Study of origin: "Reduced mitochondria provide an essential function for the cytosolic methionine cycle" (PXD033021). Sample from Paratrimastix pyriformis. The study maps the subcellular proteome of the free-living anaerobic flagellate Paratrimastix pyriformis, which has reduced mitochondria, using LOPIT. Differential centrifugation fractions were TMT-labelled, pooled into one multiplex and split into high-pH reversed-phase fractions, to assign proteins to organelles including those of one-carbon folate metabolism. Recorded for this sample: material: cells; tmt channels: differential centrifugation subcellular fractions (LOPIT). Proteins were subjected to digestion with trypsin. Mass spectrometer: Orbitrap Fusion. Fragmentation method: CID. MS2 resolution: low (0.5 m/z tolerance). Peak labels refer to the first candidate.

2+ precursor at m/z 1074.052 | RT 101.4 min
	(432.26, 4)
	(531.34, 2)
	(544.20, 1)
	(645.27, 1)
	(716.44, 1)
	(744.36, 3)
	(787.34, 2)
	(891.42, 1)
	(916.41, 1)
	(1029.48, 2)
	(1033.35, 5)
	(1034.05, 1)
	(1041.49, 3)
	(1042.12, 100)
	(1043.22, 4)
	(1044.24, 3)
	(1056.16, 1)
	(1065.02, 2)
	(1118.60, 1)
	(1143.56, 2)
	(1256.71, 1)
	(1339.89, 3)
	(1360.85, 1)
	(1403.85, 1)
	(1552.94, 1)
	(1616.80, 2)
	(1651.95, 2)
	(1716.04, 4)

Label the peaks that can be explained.
432.26 (b2) | 744.36 (b6) | 787.34 (y7) | 891.42 (b7) | 916.41 (y8) | 1118.60 (b9) | 1716.04 (y16)

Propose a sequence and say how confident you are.
[+229.1629]-SDVGGVM[+15.9949]LNIENEAQVAR
Match confidence: 99%

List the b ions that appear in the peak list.
b2, b6, b7 and b9.

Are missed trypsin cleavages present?
No missed cleavages.

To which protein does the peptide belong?
Acetyl-CoA synthetase (PAPYR_6378, A0ABQ8UIG0), residues 546 to 563.

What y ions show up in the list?
y7, y8 and y16.